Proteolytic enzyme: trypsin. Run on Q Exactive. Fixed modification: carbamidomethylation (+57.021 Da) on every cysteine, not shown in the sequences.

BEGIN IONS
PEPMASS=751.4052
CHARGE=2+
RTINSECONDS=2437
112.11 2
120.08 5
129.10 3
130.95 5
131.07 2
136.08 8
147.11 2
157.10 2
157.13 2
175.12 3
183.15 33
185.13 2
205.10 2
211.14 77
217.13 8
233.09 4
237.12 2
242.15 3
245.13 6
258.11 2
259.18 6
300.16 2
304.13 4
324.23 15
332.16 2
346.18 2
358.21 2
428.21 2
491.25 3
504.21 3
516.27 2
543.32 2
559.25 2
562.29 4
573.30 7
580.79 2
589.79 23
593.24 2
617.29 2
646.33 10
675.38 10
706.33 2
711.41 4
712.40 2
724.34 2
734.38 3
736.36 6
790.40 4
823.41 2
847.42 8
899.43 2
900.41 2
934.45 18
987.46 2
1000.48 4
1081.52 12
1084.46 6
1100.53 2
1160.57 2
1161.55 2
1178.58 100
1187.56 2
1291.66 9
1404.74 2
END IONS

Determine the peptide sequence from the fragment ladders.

The precursor ion (m/z 751.4052, charge 2+) has a neutral mass of 1500.796 Da.

In the y series, reading runs from the C-terminus and begins at water plus a proton (19.018):
y1 175.12: +156.10 = R
y ion 491.25: +316.13 = a gap, perhaps C(+57.02) + R
y ion 562.29: +71.04 = A
y ion 675.38: +113.09 = L/I
y ion 790.40: +115.02 = D
y ion 847.42: +57.02 = G
y ion 934.45: +87.03 = S
y ion 1081.52: +147.07 = F
y ion 1178.58: +97.06 = P
y ion 1291.66: +113.08 = L/I
y ion 1404.74: +113.08 = L/I
Between the last y ion and the whole peptide (MH+): 97.06 = P

Beginning at a proton (1.007), read the b ions from the N-terminus:
b2 211.14: +210.13 = a gap, perhaps L/I + P
b3 324.23: +113.09 = L/I
b ion 712.40: +388.17 = residues left unassigned

These steps get as far as PLLPFSGDLA<316.13>R, leaving the gaps open. L is written for L/I.

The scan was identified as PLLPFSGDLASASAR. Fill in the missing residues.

The gap of 316.13 is SASA, calculated 316.138.
Total: 1500.794 Da calculated, 1500.796 Da from the precursor.

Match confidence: high, 99%
Labelled peaks: 175.12 -> y1 | 491.25 -> y5 | 562.29 -> y6 | 675.38 -> y7 | 790.40 -> y8 | 847.42 -> y9 | 934.45 -> y10 | 1081.52 -> y11 | 1178.58 -> y12 | 589.79 -> y12^2+ | 1291.66 -> y13 | 646.33 -> y13^2+ | 1404.74 -> y14 | 211.14 -> b2 | 324.23 -> b3 | 712.40 -> b7 | 1160.57 -> y12-18 | 1161.55 -> y12-17 | 580.79 -> y12-18^2+ | 183.15 -> a2 | 157.13 -> internal-LA-28 | 185.13 -> internal-LA | 217.13 -> internal-PF-28 | 245.13 -> internal-PF | 300.16 -> internal-DLA | 332.16 -> internal-PFS | 358.21 -> internal-LPF | 504.21 -> internal-PFSGD | 617.29 -> internal-PFSGDL | 120.08 -> Imm-F